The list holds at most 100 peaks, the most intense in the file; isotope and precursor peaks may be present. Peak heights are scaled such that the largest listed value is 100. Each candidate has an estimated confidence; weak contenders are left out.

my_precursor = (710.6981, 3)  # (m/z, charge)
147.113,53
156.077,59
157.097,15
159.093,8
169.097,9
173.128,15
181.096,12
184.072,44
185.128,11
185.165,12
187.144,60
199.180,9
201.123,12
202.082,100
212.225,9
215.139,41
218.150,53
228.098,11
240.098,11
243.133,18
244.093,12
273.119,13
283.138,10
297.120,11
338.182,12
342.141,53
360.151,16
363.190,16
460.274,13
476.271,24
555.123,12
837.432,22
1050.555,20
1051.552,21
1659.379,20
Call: [Carbamidomethyl]-SGASIATALNHGYDAAIEIAK
Confidence in the match: toss-up, 40%
Explained peaks:
y1: 147.113
b2-H2O: 184.072
internal IA: 185.128
y2-NH3: 201.123
b2: 202.082
internal IE-CO: 215.139
y2: 218.150
internal IE: 243.133
b3: 273.119
b4-H2O: 342.141
b4: 360.151
y4: 460.274
y10: 1050.555
y10 isotope: 1051.552

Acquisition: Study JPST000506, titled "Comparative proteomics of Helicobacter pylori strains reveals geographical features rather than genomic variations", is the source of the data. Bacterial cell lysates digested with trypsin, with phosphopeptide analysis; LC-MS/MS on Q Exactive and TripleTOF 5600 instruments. Recorded for this sample: organism: Helicobacter pylori. Digested with trypsin.